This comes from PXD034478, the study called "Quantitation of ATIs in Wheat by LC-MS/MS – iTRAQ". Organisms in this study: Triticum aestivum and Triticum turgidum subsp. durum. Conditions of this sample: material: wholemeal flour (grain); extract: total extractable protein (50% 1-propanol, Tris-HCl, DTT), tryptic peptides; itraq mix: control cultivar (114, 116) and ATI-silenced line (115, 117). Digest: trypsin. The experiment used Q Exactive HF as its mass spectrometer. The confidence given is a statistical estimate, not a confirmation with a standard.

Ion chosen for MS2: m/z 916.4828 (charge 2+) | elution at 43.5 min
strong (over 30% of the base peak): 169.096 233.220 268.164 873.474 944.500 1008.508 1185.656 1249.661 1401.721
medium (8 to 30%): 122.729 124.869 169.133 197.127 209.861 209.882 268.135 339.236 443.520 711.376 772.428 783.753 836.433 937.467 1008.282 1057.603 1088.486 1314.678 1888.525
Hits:
  VPAVSEGALATGGVM[+15.9949]LSTR - very likely, 90%
Elemental formula: C77H134N22O27S | Precursor error: +0.1 ppm | Share of listed intensity explained: 55% | Bonds covered: 7 of 18 | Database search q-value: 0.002 | Protein match: Peptidase A1 domain-containing protein (TRITD_3Bv1G255320, A0A9R1S895) | Position in protein: 263-281 | Species: Triticum turgidum | Precursor neutral mass: 1830.951 Da
Peak annotations: 1401.72 [y15-64], 1185.66 [y13-64], 268.16 [b3], 1008.51 [y10], 873.47 [y9-64], 1249.66 [y13], 937.47 [y9], 197.13 [b2], 836.43 [y8], 772.43 [y8-64], 169.13 [a2], 711.38 [b8]